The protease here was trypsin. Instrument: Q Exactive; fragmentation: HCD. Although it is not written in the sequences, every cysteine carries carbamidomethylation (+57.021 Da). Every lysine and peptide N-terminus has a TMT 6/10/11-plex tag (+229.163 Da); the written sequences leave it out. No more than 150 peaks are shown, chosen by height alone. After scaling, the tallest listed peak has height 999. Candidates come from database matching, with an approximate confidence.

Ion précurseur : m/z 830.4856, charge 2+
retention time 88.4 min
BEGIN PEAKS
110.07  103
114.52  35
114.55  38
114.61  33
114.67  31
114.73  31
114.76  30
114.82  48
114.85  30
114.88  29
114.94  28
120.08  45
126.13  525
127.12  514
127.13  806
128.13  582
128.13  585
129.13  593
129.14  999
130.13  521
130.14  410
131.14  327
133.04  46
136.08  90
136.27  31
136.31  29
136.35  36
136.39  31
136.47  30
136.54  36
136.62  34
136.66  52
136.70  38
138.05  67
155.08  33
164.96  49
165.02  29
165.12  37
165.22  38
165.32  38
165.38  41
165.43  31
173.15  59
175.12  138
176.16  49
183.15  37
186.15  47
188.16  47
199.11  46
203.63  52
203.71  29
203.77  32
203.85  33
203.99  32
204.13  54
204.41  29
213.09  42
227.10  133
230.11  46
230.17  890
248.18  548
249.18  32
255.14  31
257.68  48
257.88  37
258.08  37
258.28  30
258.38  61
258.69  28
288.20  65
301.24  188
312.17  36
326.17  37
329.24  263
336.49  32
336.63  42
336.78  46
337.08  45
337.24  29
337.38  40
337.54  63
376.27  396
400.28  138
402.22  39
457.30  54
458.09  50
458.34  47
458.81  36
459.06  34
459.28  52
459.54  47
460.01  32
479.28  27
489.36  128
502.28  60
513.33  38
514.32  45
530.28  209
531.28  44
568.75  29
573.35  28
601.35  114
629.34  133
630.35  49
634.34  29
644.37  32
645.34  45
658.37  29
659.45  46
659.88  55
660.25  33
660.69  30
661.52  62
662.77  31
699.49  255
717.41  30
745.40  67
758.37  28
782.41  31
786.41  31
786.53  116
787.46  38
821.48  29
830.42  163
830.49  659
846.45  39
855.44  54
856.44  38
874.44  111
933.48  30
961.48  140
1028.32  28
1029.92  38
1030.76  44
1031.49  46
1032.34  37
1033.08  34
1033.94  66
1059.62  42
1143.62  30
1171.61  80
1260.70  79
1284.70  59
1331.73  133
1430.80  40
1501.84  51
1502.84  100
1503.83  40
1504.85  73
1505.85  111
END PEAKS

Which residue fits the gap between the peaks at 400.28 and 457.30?
It works out to 57.02, which fits glycine (G) (residue mass 57.02).

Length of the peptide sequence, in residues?
Number of residues: 13.

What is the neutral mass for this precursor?
In daltons, 1658.957, from (m/z − 1.00728) × 2.

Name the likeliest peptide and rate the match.
VAGGSGSESPLLK
Assignment confidence: high, 99%

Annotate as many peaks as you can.
126.13 = reporter; 127.12 = reporter; 127.13 = reporter; 128.13 = reporter; 128.13 = reporter; 129.13 = reporter; 129.14 = reporter; 130.13 = reporter; 130.14 = reporter; 131.14 = reporter; 230.17 = cleaved tag; 301.24 = a1; 329.24 = b1; 376.27 = y1; 400.28 = b2; 457.30 = b3; 489.36 = y2; 514.32 = b4; 573.35 = a5; 601.35 = b5; 658.37 = b6; 699.49 = y4; 717.41 = a7; 745.40 = b7; 786.53 = y5; 821.48 = precursor-H2O++; 846.45 = a8; 874.44 = b8; 933.48 = a9; 961.48 = b9; 1059.62 = y8; 1143.62 = a11; 1171.61 = b11; 1260.70 = y11; 1284.70 = b12; 1331.73 = y12

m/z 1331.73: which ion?
That peak, m/z 1331.73, is y12: the last 12 residues (AGGSGSESPLLK), charge 1+.